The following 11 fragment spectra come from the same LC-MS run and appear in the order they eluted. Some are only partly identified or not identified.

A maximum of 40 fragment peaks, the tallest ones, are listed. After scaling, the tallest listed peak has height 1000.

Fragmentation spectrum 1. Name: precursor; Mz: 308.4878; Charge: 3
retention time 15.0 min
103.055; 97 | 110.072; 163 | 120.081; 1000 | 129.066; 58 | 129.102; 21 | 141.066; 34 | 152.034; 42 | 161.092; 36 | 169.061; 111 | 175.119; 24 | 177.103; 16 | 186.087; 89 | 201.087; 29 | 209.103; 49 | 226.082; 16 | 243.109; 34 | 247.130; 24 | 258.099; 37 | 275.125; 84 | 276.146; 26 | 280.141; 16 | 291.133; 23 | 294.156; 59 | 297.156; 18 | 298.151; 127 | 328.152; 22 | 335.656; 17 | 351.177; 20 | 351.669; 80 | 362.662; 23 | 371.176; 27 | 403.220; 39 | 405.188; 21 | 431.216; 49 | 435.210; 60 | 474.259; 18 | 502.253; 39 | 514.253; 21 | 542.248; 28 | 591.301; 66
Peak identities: imm. F 120.081; imm. H 110.072; y3+ 298.151; internal-GQ 186.087; internal-HH 275.125; y7-NH3++ 351.669; y6+ 591.301; y4+ 435.210; internal-GVH 294.156; internal-HA 209.103; internal-GVHH 431.216; y2+ 161.092; internal-GQG 243.109; internal-HH-CO 247.130; a2+ 177.103; y3-H2O+ 280.141
Assignment: FGQGVHHAA (confidence 0.95)
Error: +0.7 ppm | Explained intensity: 71% | Order taken from the database: F1-Q3, G4-V5

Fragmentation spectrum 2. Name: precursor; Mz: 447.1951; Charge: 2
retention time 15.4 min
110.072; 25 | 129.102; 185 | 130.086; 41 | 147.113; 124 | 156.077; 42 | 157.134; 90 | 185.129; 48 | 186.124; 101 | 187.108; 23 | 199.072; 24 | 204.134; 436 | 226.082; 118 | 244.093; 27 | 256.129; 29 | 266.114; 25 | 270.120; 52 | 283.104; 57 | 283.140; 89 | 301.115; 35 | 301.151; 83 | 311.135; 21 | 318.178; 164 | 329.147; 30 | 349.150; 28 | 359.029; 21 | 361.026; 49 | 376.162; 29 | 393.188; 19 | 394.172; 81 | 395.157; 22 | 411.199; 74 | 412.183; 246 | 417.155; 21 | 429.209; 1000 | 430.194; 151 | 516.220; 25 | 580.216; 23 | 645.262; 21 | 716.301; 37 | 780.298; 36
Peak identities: a2+ 157.134; y2+ 270.120; b2+ 185.129; y1+ 156.077; y6-CH4SO+ 716.301; y6+ 780.298; imm. H 110.072; y4-CH4SO+ 516.220; y4+ 580.216; y5-CH4SO+ 645.262; y3+ 417.155
Assignment: IAEYM(+15.99)NH (confidence 0.90)
Error: +0.8 ppm | Explained intensity: 11% | Order taken from the database: none

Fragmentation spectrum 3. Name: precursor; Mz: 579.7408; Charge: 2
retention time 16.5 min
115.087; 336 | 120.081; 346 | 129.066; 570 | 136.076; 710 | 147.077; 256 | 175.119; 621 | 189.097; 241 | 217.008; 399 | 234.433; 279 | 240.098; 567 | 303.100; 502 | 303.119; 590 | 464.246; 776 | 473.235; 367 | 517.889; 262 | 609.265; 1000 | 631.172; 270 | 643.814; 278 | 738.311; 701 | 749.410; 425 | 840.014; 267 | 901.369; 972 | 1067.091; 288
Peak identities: y5+ 609.265; y7+ 901.369; imm. Y 136.076; y6+ 738.311; y1+ 175.119; b2-H2O+ 240.098
Assignment: EQYEAM(+31.99)AER (confidence 0.85)
Error: +1.0 ppm | Explained intensity: 41% | Order taken from the database: E1-Q2, A5-E8

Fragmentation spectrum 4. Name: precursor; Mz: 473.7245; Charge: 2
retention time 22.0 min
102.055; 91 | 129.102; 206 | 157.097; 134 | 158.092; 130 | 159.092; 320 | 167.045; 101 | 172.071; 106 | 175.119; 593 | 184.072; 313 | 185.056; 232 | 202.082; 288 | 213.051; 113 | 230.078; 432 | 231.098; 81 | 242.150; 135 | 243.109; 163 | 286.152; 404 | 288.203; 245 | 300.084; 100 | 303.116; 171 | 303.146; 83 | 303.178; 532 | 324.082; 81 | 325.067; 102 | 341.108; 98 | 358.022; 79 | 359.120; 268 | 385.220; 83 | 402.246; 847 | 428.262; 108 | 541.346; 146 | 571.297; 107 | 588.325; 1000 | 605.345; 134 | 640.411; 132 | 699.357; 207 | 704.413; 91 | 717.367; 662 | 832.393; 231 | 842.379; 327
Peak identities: y4+ 588.325; y3+ 402.246; y5+ 717.367; y1+ 175.119; y2+ 303.178; b2+ 230.078; y2-NH3+ 286.152; imm. W 159.092; a2+ 202.082; b3+ 359.120; y6+ 832.393; y5-H2O+ 699.357; y1-NH3+ 158.092; b2-NH3+ 213.051; y4-NH3+ 571.297; b3-H2O+ 341.108; imm. E 102.055; y3-NH3+ 385.220
Assignment: NDEWVQR (confidence 0.99)
Error: +4.2 ppm | Explained intensity: 66% | Order taken from the database: none

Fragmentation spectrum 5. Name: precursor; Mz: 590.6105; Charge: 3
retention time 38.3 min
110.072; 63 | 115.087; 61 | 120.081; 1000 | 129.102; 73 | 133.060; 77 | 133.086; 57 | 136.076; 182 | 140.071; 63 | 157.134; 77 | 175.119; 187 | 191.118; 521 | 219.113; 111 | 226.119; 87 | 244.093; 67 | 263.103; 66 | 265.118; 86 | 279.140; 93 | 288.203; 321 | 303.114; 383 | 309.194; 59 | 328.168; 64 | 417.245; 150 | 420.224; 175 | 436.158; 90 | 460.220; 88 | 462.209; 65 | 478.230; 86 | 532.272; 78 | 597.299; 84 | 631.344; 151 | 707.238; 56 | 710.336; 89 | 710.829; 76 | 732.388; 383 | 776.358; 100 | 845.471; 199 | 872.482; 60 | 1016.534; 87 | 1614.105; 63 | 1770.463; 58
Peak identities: imm. F 120.081; a2+ 191.118; y6+ 732.388; y2+ 288.203; y7+ 845.471; y1+ 175.119; y5+ 631.344; y3+ 417.245; b2+ 219.113; y14++ 776.358; y13-NH3++ 710.336; y11++ 597.299; y4+ 532.272; internal-DQ 244.093; internal-FD 263.103; imm. H 110.072
Assignment: AFDQDGD(-18.01)GHITVDELR (confidence 0.75)

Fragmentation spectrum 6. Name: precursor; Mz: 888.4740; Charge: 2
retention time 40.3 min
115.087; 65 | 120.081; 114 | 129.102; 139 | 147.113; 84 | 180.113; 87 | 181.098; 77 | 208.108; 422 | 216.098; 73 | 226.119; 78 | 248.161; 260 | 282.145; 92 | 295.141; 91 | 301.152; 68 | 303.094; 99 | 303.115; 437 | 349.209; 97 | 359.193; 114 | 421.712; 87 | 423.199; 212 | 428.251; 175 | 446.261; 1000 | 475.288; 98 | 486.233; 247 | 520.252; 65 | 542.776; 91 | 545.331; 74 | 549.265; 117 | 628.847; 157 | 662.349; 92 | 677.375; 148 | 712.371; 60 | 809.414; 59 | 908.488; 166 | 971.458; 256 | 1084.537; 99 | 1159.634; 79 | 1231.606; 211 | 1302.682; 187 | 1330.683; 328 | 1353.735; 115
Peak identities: y4+ 446.261; b2-H2O+ 208.108; b12+ 1330.683; y2+ 248.161; b9+ 971.458; b4+ 423.199; b11+ 1231.606; a12+ 1302.682; y4-H2O+ 428.251; y11++ 628.847; y12++ 677.375; y1-H2O+ 129.102; internal-PPPQE 549.265; y12+ 1353.735; imm. F 120.081; b10+ 1084.537; y3+ 349.209; internal-PPPQEI 662.349; b3+ 295.141; y1+ 147.113; y10+ 1159.634; b2+ 226.119; y5+ 545.331; b5+ 520.252; internal-PPQEIF 712.371
Assignment: QPS(-18.01)QPPPQEIFVPTTK (confidence 0.80); else PQS(-18.01)QPPPQEIFVPTTK (confidence 0.05)

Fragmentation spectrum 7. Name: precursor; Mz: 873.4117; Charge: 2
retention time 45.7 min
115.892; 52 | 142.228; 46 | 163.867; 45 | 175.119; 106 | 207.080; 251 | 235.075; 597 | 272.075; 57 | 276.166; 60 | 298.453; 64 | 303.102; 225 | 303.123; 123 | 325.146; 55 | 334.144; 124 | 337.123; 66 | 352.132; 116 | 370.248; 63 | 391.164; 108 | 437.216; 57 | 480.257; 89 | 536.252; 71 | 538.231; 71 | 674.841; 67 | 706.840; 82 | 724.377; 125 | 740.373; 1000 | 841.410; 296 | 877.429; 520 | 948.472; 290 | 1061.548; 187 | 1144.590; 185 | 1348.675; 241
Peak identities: y6+ 740.373; b2+ 235.075; y7+ 877.429; prec-CH4SO++ 841.410; y8+ 948.472; a2+ 207.080; y12-CH4SO+ 1348.675; y9+ 1061.548; y10-CH4SO+ 1144.590; b3+ 334.144; internal-GFM(+15.99) 352.132; b4+ 391.164; y1+ 175.119; y4+ 480.257; y12++ 706.840; b5+ 538.231; y12-CH4SO++ 674.841; y2+ 276.166
Assignment: M(+31.99)AVGFM(+15.99)LAHPYGFTR (confidence 0.90)
Error: +1.3 ppm | Explained intensity: 81% | Order taken from the database: M1-A2, P10-Y11, G12-F13

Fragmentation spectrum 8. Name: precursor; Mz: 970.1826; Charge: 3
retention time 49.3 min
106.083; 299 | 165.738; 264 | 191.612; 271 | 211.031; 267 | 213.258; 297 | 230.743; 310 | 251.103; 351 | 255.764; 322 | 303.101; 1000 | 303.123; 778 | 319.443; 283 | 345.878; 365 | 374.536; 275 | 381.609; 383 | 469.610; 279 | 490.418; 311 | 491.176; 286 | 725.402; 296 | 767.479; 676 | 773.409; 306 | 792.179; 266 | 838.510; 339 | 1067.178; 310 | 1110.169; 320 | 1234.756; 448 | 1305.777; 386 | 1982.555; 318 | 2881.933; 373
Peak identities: y7+ 767.479; y12+ 1234.756; y13+ 1305.777; a2+ 251.103; y8+ 838.510; b4+ 491.176
Assignment: DYDPVAARQGQ(+0.98)ETAVAPSLVAPALNKPK with an M+1 precursor (confidence 0.25); else DYDPVAARQ(+0.98)GQETAVAPSLVAPALNKPK with an M+1 precursor (confidence 0.20); else DYDPVAARQGQETAVAPSLVAPALNKPK with an M+2 precursor (confidence 0.10)

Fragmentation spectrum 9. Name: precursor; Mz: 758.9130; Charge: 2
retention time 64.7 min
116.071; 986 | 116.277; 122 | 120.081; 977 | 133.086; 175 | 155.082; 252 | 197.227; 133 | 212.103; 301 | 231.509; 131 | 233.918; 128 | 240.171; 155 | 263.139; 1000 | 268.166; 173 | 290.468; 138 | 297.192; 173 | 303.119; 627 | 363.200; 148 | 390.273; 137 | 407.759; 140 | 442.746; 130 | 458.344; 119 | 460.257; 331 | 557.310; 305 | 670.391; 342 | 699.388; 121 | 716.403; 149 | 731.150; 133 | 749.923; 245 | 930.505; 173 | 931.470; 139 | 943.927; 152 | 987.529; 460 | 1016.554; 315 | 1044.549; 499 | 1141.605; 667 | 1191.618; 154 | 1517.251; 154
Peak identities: y2+ 263.139; y1+ 116.071; imm. F 120.081; b12+ 1141.605; b10+ 987.529; b7+ 670.391; internal-PPPPA 460.257; internal-PPPPPA 557.310; internal-GPG 212.103; internal-GP 155.082; internal-PGI 268.166; b9+ 930.505; internal-PPPA 363.200
Assignment: IPPPPPAPYGPGIFP (confidence 0.90)
Error: -0.8 ppm | Explained intensity: 58% | Order taken from the database: I1-A7, P8-Y9, P11-G12

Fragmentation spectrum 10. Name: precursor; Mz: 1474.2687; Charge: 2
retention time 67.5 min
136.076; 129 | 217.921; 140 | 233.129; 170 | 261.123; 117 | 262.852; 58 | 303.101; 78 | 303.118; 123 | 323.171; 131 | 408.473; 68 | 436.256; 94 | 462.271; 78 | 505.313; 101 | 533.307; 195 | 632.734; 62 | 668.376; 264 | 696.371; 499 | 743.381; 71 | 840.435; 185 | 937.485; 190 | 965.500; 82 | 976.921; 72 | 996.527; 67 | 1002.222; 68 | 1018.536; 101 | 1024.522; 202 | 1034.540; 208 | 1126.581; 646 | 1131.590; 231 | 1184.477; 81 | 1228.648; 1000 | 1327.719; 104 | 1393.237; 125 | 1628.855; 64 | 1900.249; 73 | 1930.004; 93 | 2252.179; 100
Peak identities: y12+ 1228.648; y22++ 1126.581; b7+ 696.371; a7+ 668.376; y11+ 1131.590; y10+ 1034.540; internal-PPGPLA 533.307; y9+ 937.485; y8+ 840.435; a2+ 233.129; internal-PPQ 323.171; imm. Y 136.076; b2+ 261.123; y13+ 1327.719; b10+ 1018.536; y22+ 2252.179; internal-PGPLA 436.256; y19+ 1930.004; y19++ 965.500; internal-PPGPL 462.271; y7+ 743.381; y16+ 1628.855
Assignment: YPPGPLAPPQPFGPGFVPPPPPPPYGPGR (confidence 0.90)
Error: +0.3 ppm | Explained intensity: 78% | Order taken from the database: Y1-P2, P3-A7, P8-Q10, P11-G13, P14-F16, P23-R29

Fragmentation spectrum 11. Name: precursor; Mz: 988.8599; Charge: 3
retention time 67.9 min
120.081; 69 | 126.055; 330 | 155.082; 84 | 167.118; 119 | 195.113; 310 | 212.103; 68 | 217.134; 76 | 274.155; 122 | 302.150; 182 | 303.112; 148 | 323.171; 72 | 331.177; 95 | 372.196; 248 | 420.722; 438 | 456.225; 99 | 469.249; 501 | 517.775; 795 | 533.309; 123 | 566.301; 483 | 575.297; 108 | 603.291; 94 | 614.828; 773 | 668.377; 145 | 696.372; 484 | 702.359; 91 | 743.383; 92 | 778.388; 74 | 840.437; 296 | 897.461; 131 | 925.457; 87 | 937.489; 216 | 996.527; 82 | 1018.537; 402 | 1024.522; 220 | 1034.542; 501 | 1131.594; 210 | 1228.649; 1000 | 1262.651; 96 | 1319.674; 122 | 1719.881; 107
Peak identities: -
Assignment: not identified

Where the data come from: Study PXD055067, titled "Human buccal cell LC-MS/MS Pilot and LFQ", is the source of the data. The sample is from Homo sapiens. Recorded for this sample: material: buccal epithelial cells; clinical group: healthy control. Protein digestion was performed with trypsin. Instrument: Q Exactive HF-X (fragmentation by HCD).